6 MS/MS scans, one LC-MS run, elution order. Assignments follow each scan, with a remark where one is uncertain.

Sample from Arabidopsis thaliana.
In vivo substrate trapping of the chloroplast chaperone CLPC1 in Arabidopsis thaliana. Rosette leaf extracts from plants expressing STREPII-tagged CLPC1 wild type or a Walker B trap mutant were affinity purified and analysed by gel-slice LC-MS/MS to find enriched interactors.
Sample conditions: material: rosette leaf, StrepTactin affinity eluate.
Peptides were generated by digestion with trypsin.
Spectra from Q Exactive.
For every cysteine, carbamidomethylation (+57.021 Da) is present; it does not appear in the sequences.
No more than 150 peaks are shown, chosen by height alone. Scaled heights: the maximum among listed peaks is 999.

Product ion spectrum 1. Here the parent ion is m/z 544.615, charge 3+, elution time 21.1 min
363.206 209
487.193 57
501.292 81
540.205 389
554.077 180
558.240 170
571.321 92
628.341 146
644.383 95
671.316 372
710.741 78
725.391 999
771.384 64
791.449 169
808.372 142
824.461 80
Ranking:
* [Formyl]-YHASAIHVPGPEVAR | 90%
Formula: C73H110N22O21; Backbone bonds with an ion: 6 of 14
Assigned peaks: 363.206 is y7++; 487.193 is b4; 571.321 is y5; 628.341 is y6; 671.316 is b6; 725.391 is y7; 808.372 is b7; 824.461 is y8

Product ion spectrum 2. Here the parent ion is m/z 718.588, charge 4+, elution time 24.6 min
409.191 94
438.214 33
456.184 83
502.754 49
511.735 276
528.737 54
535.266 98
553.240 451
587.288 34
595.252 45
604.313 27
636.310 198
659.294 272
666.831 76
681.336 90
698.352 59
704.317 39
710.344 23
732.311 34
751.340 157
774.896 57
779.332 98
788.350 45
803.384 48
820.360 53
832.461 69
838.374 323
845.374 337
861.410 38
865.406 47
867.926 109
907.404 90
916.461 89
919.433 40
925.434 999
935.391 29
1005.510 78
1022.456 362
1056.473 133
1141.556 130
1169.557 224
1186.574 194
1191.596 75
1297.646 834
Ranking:
* LGCRGDWPNIKPPGWDPSSDTGPHPQ | 90%
Formula: C126H183N37O39S; Backbone bonds with an ion: 12 of 25
Assigned peaks: 438.214 is PPGW internal; 511.735 is y10++; 528.737 is b9++; 535.266 is y5; 553.240 is PPGWD internal; 636.310 is y6; 659.294 is b6; 751.340 is y7; 774.896 is b14++; 779.332 is y15-NH3++; 820.360 is y8-H2O; 838.374 is y8; 845.374 is b7; 867.926 is b15++; 907.404 is y9-H2O; 925.434 is b16++; 1022.456 is y10; 1056.473 is b9; 1141.556 is a10; 1169.557 is b10; 1297.646 is b11

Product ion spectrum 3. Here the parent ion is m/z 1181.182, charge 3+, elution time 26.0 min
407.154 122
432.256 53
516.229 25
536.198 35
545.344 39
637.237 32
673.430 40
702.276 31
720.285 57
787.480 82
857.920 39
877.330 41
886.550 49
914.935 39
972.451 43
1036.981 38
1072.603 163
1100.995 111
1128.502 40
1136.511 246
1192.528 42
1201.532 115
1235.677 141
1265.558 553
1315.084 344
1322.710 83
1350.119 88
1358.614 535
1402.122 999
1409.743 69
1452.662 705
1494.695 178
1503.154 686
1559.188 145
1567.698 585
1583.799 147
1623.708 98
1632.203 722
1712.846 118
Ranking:
* NYEETTSSVEEAEEDDESSSSYGEVNKIIGSR at M+1 | 99%
Formula: C144H222N38O66; Backbone bonds with an ion: 21 of 31
Assigned peaks: 407.154 is b3; 432.256 is y4; 536.198 is b4; 545.344 is y5; 637.237 is b5; 673.430 is y6; 720.285 is b6-H2O; 787.480 is y7; 886.550 is y8; 1072.603 is y10; 1100.995 is y20++; 1136.511 is y21++; 1192.528 is y22-NH3++; 1235.677 is y11; 1265.558 is y23++; 1315.084 is y24++; 1322.710 is y12; 1350.119 is y25-NH3++; 1358.614 is y25++; 1402.122 is y26++; 1409.743 is y13; 1452.662 is y27++; 1503.154 is y28++; 1559.188 is y29-NH3++; 1567.698 is y29++; 1583.799 is y15; 1623.708 is y30-NH3++; 1632.203 is y30++; 1712.846 is y16

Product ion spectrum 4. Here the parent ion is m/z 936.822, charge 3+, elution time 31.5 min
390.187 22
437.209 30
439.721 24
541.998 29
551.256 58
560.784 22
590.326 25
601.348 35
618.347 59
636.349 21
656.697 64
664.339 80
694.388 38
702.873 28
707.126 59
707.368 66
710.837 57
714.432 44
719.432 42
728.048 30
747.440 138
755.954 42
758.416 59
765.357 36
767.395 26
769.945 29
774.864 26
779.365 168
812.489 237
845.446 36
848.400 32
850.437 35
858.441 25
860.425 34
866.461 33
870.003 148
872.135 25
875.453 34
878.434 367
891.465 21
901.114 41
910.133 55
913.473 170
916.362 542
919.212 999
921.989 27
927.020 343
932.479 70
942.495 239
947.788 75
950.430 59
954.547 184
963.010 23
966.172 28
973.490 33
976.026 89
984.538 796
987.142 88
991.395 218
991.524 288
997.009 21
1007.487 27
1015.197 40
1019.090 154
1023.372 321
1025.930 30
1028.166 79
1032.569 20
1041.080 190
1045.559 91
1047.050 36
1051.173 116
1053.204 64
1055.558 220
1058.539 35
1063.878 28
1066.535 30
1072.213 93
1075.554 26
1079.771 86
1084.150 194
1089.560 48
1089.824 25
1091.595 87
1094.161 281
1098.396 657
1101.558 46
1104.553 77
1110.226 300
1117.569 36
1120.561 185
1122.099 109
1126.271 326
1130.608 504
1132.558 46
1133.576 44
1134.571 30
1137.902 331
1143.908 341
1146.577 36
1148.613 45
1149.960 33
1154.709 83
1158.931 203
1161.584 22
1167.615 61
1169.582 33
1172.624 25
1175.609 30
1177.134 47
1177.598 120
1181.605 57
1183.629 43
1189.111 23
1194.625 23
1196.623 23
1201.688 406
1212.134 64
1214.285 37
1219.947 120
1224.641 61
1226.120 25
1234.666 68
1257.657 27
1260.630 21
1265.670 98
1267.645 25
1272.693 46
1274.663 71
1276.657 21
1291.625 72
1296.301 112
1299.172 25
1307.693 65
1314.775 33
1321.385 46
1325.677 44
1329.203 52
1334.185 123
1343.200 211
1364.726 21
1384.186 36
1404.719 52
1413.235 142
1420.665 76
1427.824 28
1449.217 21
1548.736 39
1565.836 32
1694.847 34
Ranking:
* SLGAEKDGLDIIQHEWALPRFEQR | 30%
Assigned peaks: 932.479 is b17++; 1045.559 is y17-H2O++; 1167.615 is y19-NH3++; 1189.111 is b21++; 1194.625 is b12-H2O; 1267.645 is y21-NH3++; 1404.719 is p++

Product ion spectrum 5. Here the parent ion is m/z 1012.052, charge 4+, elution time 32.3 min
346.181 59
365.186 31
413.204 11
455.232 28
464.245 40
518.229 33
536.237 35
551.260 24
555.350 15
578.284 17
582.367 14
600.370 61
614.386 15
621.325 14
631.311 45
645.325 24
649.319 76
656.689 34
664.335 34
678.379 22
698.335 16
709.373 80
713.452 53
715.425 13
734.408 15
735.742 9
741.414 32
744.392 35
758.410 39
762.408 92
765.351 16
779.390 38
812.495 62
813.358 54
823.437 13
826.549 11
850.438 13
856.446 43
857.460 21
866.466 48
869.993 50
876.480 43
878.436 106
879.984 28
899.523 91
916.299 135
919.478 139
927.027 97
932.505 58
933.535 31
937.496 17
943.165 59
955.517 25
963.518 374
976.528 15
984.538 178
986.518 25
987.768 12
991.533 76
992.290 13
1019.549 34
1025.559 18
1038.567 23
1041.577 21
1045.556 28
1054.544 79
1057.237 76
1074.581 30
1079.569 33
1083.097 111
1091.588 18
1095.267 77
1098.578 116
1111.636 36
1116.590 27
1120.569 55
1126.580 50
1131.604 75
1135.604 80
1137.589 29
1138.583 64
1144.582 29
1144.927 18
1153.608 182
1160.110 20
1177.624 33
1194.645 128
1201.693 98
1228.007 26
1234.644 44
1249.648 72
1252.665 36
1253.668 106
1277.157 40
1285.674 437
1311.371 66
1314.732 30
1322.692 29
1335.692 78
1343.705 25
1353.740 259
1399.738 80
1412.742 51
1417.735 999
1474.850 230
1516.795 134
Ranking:
* ISYVDAILGTTLKVPTVDGEVDLKVPAGTQPSTTLVM[Oxidation]AK at M+1 | 90%
Formula: C180H303N43O59S; Backbone bonds with an ion: 18 of 38
Assigned peaks: 346.181 is b3-H2O; 365.186 is y3; 413.204 is PTVD internal; 464.245 is y4; 578.284 is b5; 614.386 is y6-CH4SO; 621.325 is a6; 631.311 is b6-H2O; 649.319 is b6; 678.379 is y6; 709.373 is y14++; 734.408 is a7; 744.392 is b7-H2O; 758.410 is y22+++; 762.408 is b7; 857.460 is y25+++; 866.466 is y8; 876.480 is b25+++; 899.523 is y9-CH4SO; 932.505 is b9; 963.518 is y9; 1057.237 is y31+++; 1079.569 is y21++; 1091.588 is y10; 1116.590 is b11-H2O; 1135.604 is b22-NH3++; 1177.624 is y23-H2O++; 1194.645 is y35+++; 1249.648 is y12; 1253.668 is y25-CH4SO++; 1277.157 is y25-NH3++; 1285.674 is y25++; 1353.740 is b26-H2O++; 1399.738 is y14-H2O; 1417.735 is y14; 1474.850 is b14; 1516.795 is y15

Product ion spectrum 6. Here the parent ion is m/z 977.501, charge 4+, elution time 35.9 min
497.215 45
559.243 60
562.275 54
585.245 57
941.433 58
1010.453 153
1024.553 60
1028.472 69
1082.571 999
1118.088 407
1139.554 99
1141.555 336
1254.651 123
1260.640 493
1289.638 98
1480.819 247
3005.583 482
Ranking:
* RASEN[Deamidated]GPDLSIFVGDLAPDVSDAVLLETFAGRYPSVK | 85%
Formula: C174H272N44O58; Backbone bonds with an ion: 10 of 36
Assigned peaks: 559.243 is b5; 562.275 is b11-H2O++; 941.433 is b9; 1010.453 is b10-H2O; 1024.553 is y9; 1028.472 is b10; 1082.571 is y20++; 1118.088 is y21++; 1141.555 is b11; 1254.651 is y11; 1260.640 is y24++; 1480.819 is y13